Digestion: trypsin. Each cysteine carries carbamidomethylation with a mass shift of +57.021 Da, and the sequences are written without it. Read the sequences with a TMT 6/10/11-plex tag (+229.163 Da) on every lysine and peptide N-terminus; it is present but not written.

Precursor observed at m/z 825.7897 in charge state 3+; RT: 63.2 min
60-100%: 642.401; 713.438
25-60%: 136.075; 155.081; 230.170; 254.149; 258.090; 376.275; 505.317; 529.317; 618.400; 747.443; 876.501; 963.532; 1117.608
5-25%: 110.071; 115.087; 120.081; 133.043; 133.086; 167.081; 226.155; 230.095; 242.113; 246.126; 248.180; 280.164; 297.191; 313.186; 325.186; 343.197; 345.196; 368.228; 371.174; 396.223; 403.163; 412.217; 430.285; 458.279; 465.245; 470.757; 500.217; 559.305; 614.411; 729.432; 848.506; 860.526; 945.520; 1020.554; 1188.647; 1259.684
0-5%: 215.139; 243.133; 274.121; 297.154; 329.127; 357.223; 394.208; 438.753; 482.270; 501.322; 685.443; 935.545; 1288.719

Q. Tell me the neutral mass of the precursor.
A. 2474.347 Da; that is (m/z − 1.00728) times 3.

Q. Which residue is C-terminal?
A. Residue: lysine (K).

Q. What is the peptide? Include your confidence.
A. DLALAYSPGVAAPCLEIEK [secure]

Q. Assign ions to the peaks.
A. 376.275 = y1 +K, 505.317 = y2 +E, 618.400 = y3 +I, 747.443 = y4 +E, 860.526 = y5 +L, 1020.554 = y6 +C, 559.305 = y7^2+ +P, 1188.647 = y8 +A, 1259.684 = y9 +A, 345.196 = b1 +D, 458.279 = b2 +L, 529.317 = b3 +A, 642.401 = b4 +L, 713.438 = b5 +A, 876.501 = b6 +Y, 963.532 = b7 +S, 1117.608 = b9 +PG, 729.432 = y4-H2O, 945.520 = b7-H2O, 430.285 = a2, 501.322 = a3, 685.443 = a5, 848.506 = a6, 155.081 = int PG, 215.139 = int LE-CO, 230.095 = int PC-CO, 242.113 = int SPG, 243.133 = int LE, 246.126 = int CL-CO, 254.149 = int PGV, 258.090 = int PC, 274.121 = int CL, 325.186 = int PGVA, 329.127 = int APC, 371.174 = int PCL, 396.223 = int PGVAA, 403.163 = int CLE, 500.217 = int PCLE, 133.043 = immonium C(cam), 136.075 = immonium Y, 230.170 = intact tag

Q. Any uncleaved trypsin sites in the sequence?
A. None.